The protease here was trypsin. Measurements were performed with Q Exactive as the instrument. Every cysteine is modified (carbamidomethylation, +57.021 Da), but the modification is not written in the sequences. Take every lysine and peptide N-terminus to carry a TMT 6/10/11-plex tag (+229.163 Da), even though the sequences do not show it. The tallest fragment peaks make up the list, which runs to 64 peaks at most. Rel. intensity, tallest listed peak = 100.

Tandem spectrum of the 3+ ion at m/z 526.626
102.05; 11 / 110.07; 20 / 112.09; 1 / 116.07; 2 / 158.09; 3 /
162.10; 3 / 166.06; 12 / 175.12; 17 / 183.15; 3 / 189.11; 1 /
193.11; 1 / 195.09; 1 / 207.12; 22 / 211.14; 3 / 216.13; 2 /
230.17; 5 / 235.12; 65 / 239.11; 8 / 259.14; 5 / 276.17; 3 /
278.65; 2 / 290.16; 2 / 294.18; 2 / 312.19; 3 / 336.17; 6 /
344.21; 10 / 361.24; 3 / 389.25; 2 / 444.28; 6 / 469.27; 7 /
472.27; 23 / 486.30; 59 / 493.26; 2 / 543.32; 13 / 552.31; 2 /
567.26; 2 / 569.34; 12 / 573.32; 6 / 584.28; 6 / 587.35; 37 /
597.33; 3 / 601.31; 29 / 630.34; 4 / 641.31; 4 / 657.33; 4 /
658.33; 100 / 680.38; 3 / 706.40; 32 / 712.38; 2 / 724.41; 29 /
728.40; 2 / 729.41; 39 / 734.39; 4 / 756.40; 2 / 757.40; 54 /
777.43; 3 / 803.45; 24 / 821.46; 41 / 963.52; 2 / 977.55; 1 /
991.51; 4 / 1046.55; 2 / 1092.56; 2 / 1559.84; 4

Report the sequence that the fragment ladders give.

The precursor ion (m/z 526.626, charge 3+) has a neutral mass of 1576.856 Da.

y ladder from the C-terminus, baseline water + proton = 19.018:
y1 175.12: +156.10 = R
y2 276.17: +101.05 = T
y3 389.25: +113.08 = L/I
y4 486.30: +97.05 = P
y5 587.35: +101.05 = T
y6 724.41: +137.06 = H
y7 821.46: +97.05 = P
y ion 977.55: +156.09 = possibly R, or G + V
How far from the last y ion to MH+? 600.31 = unidentified residues

b ions: N-terminus first, starting mass one proton (1.007):
b1 344.21: +343.20 = N with the terminal +229.16
b2 472.27: +128.06 = Q
b3 601.31: +129.04 = E
b4 658.33: +57.02 = G
b5 757.40: +99.07 = V
b7 991.51: +234.11 = possibly A + Y, or F + S, or H + P
b8 1092.56: +101.05 = T

For the matched peptide, NQEGVPHTPLTR, the calculated mass is 1576.852 Da. The masses do not tell L from I, so that choice is not read from the ladders.

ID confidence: 99%
Peak annotations:
y1	175.12
y2	276.17
y3	389.25
y4	486.30
y5	587.35
y5²⁺	294.18
y6	724.41
y7	821.46
y9	977.55
b1	344.21
b2	472.27
b3	601.31
b4	658.33
b5	757.40
b7	991.51
b8	1092.56
y1-NH3	158.09
y2-NH3	259.14
y4-NH3	469.27
y5-H2O	569.34
y6-H2O	706.40
y7-H2O	803.45
b3-NH3	584.28
b4-NH3	641.31
a2	444.28
a3	573.32
a4	630.34
a5	729.41
a7	963.52
PL-CO internal	183.15
PH-CO internal	207.12
PL internal	211.14
PH internal	235.12
HT internal	239.11
TPL internal	312.19
PHT internal	336.17
imm E	102.05
imm H	110.07
imm R-NH3	112.09
intact tag	230.17